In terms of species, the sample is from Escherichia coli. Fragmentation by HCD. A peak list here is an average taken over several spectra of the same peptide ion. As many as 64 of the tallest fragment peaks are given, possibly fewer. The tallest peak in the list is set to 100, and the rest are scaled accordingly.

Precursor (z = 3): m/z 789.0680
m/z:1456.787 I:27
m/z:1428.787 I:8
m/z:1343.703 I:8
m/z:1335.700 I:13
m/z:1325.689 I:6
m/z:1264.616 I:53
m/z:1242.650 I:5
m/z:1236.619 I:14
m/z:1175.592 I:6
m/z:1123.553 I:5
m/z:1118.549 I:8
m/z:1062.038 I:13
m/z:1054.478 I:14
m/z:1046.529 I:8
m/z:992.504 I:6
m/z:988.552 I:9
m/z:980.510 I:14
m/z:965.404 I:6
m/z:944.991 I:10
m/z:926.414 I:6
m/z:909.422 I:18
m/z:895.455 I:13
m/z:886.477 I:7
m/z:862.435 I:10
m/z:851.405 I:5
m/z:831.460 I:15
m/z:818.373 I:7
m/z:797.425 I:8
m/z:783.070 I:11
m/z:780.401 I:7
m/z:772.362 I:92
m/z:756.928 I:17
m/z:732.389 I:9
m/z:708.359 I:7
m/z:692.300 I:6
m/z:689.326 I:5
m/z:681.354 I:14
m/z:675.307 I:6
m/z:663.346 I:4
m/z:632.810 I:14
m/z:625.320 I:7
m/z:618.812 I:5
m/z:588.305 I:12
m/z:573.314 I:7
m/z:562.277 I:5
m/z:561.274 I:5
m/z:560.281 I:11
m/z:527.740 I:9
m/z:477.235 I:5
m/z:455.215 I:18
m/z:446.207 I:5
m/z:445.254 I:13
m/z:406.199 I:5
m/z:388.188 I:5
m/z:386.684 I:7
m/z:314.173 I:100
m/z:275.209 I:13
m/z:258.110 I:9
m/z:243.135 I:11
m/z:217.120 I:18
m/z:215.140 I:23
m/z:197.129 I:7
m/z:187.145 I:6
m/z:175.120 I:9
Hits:
* ELYAVANREPVTIHPDDAQAR [0.99]
Calculated monoisotopic mass: 2364.1822 Da
Peaks accounted for:
772.362: y7
1456.787: b13
215.140: a2
455.215: y8^2
909.422: y8
980.510: y18^2
1062.038: y19^2
445.254: y4
895.455: y16^2
243.135: b2
560.281: y5
783.070: parent-H2O^3
944.991: y17^2
175.120: y1
1046.529: b9
1428.787: a13
1343.703: b12
797.425: b14^2
197.129: PV internal
708.359: y19^3
386.684: y7^2
675.307: y6
1325.689: b12-H2O
446.207: y8-H2O^2
562.277: y10^2
388.188: b3-H2O
1242.650: b11
406.199: b3
477.235: b4
1123.553: y10
663.346: b12-H2O^2